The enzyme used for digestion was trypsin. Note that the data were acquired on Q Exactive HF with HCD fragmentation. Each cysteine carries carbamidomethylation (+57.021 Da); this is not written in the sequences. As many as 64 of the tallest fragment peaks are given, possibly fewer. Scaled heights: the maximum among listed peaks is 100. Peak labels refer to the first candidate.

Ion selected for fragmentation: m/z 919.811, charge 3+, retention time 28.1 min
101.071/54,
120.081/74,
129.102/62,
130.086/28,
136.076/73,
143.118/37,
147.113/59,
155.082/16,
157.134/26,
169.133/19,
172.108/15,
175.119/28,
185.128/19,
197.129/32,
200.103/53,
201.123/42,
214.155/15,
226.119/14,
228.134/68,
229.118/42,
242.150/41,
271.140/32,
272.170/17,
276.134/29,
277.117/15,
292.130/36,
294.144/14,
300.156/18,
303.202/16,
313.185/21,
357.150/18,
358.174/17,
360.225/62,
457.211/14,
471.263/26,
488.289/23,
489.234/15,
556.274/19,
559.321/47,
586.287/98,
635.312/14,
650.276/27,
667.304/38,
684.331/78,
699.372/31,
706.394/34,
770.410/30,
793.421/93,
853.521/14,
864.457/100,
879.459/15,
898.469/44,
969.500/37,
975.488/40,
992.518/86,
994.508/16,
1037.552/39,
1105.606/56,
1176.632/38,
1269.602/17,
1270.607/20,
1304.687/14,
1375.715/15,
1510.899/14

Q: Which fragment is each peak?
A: [(864.457, "y9"), (586.287, "internal-PPYLD"), (793.421, "y8"), (992.518, "y10"), (684.331, "b6"), (120.081, "immonium F"), (136.076, "immonium Y"), (360.225, "y4"), (129.102, "y1-H2O"), (147.113, "y1"), (1105.606, "y11"), (101.071, "immonium Q"), (200.103, "internal-AQ"), (559.321, "y6"), (229.118, "b2"), (201.123, "a2"), (242.150, "internal-LQ"), (975.488, "y10-NH3"), (1037.552, "y20++"), (1176.632, "y12"), (667.304, "b6-NH3"), (706.394, "y7"), (271.140, "internal-AQA"), (699.372, "internal-PPYLDI"), (130.086, "y1-NH3"), (471.263, "y5-NH3"), (157.134, "internal-IA-CO"), (488.289, "y5"), (313.185, "internal-IAQ"), (1270.607, "b11 13C"), (556.274, "b5"), (185.128, "internal-IA"), (300.156, "internal-DIA"), (357.150, "internal-NNQ"), (1269.602, "b11"), (358.174, "internal-PPY"), (303.202, "y3"), (489.234, "internal-PYLD"), (172.108, "internal-AQ-CO"), (214.155, "internal-LQ-CO"), (226.119, "internal-QP"), (1304.687, "y13")]

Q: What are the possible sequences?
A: LDVNNQPPYLDIAQALQASFAQGGVK - very high, 99%